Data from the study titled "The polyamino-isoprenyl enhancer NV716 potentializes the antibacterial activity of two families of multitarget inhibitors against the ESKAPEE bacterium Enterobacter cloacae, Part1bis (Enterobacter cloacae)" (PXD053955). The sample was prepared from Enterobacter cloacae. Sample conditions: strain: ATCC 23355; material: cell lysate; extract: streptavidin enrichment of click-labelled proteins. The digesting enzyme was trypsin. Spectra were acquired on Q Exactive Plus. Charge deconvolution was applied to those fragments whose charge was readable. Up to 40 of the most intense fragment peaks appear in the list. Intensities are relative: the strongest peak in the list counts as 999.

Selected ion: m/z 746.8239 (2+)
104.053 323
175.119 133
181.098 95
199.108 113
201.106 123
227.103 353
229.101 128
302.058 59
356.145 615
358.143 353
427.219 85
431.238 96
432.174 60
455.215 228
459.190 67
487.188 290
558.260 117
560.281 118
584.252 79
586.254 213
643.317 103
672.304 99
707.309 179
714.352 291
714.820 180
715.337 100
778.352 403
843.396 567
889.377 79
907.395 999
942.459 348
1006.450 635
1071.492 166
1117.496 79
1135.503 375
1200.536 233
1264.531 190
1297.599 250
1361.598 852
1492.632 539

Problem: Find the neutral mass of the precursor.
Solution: Mass (neutral) 1491.633 Da, computed as (m/z − 1.00728) × 2.

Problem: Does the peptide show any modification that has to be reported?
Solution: Yes, specifically oxidation on M8.

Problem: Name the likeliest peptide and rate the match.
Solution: MPEEVEAM[Oxidation]EQQR (99%)

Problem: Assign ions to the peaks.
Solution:
M immonium: 104.05
y(1): 175.12
int. PE-CO: 199.11
a(2): 201.11
int. PE: 227.10
b(2): 229.10
int. PEE: 356.15
b(3): 358.14
y(3): 431.24
int. PEEV: 455.22
a(4): 459.19
b(4): 487.19
a(5): 558.26
y(4): 560.28
int. PEEVE: 584.25
b(5): 586.25
y(5)-CH4SO: 643.32
y(11)-H2O++: 672.30
y(5): 707.31
y(6)-CH4SO: 714.35
y(6): 778.35
y(7)-CH4SO: 843.40
y(7)-H2O: 889.38
y(7): 907.40
y(8)-CH4SO: 942.46
y(8): 1006.45
y(9)-H2O: 1117.50
y(9): 1135.50
y(10): 1264.53
y(11)-CH4SO: 1297.60
y(11): 1361.60
parent: 1492.63